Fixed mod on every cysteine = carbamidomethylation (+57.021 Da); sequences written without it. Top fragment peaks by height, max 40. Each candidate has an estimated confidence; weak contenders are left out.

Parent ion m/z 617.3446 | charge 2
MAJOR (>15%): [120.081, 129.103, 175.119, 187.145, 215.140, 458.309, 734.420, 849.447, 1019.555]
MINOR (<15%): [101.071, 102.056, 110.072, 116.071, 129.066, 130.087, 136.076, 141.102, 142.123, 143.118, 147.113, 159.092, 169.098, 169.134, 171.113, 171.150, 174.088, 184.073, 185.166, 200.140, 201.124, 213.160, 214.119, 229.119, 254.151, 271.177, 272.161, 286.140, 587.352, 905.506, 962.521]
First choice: TIGLDFEGLIR - 0.99
PTMs: none; Theoretical neutral mass: 1232.6765 Da; Precursor error: -1.5 ppm; Matched intensity: 73%; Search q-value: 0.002; Protein: Aspartate aminotransferase (NCU08411, V5IQA2); Position in protein: 184-194; Peptide ends: one end was not made by the enzyme; Residues the ladder does not order: T1-I2, G8-I10
Matched peaks: 175.12 -> y1+, 458.31 -> y4+, 587.35 -> y5+, 734.42 -> y6+, 849.45 -> y7+, 1019.56 -> y9+, 215.14 -> b2+, 272.16 -> b3+, 271.18 -> y2-NH3+, 254.15 -> b3-H2O+, 187.15 -> a2+, 143.12 -> int(IG-CO), 171.11 -> int(IG), 201.12 -> int(LD-CO), 229.12 -> int(LD), 286.14 -> int(GLD), 102.06 -> imm E, 120.08 -> imm F

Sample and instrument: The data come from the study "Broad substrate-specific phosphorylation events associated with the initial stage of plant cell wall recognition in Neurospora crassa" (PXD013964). The sample was taken from Neurospora crassa. Recorded for this sample: strain: FGSC 2489; genotype: wild type; medium: Vogel's salts, pre-grown on 2% sucrose; treatment: D-galacturonic acid + L-rhamnose; dose: 1 mM each; time: 2 minute. The proteins were cleaved with trypsin. The mass spectrometer was Q Exactive.